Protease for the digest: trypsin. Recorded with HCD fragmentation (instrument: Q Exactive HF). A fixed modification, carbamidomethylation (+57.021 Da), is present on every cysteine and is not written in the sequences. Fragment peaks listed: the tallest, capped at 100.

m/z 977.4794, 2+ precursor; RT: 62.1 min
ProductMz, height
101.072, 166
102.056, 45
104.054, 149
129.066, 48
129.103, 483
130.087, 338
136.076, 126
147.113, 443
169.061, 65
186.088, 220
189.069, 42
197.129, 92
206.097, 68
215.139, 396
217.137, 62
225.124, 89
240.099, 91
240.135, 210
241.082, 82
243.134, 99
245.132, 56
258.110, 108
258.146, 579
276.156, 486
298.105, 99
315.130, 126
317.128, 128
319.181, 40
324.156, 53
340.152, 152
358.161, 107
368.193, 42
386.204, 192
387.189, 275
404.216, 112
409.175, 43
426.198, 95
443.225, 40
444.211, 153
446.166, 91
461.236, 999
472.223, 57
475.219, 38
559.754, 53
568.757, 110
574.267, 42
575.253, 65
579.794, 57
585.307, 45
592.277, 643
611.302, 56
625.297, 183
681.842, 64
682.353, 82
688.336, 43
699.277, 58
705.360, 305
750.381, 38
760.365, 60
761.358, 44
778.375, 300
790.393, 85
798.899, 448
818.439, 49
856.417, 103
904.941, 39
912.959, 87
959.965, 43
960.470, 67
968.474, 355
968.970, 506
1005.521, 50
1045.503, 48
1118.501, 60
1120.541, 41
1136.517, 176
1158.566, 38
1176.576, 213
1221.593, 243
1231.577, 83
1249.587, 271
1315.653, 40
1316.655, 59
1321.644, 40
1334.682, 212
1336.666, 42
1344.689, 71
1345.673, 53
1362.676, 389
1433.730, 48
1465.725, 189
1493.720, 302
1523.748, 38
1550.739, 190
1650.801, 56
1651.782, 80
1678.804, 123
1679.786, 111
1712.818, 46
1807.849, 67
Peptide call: EIDYTRPTCILMGQEK
Chance of being right: 0.99
Monoisotopic mass: 1952.9336 Da; Mass error: +5.5 ppm; Bonds covered: 12 of 15; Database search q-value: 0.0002; Precursor neutral mass: 1952.944 Da
Explained peaks: Q immonium 101.072, a1 102.056, M immonium 104.054, y1-H2O 129.103, y1-NH3 130.087, Y immonium 136.076, y1 147.113, internal-GQ 186.088, internal-MG 189.069, a2 215.139, internal-LM-CO 217.137, b2-H2O 225.124, internal-QE-H2O 240.099, b2 243.134, internal-LM 245.132, internal-QE 258.110, y2-H2O 258.146, y2 276.156, internal-GQE 315.130, internal-MGQ 317.128, b3-H2O 340.152, b3 358.161, y3-H2O 386.204, y3-NH3 387.189, y3 404.216, y4-H2O 443.225, y4-NH3 444.211, y4 461.236, internal-PTCI 472.223, b9-H2O(2+) 559.754, b9(2+) 568.757, y5-H2O 574.267, y5-NH3 575.253, y10-H2O(2+) 579.794, internal-PTCIL 585.307, y5 592.277, b10(2+) 625.297, b11(2+) 681.842, y6-NH3 688.336, y6 705.360, a6 750.381, b6-H2O 760.365, b6-NH3 761.358, b6 778.375, y13-NH3(2+) 790.393, y13(2+) 798.899, y7 818.439, y14(2+) 856.417, y15(2+) 912.959, y8-H2O 960.470, parent-H2O(2+) 968.474, parent-NH3(2+) 968.970, b9-H2O 1118.501, b9 1136.517, y10-H2O 1158.566, y10 1176.576, a10 1221.593, b10-H2O 1231.577, b10 1249.587, y11-NH3 1315.653, y11-NH3+i 1316.655, a11 1334.682, b11 1362.676, y12 1433.730, a12 1465.725, b12 1493.720, b13 1550.739, a14 1650.801, b14 1678.804, b15 1807.849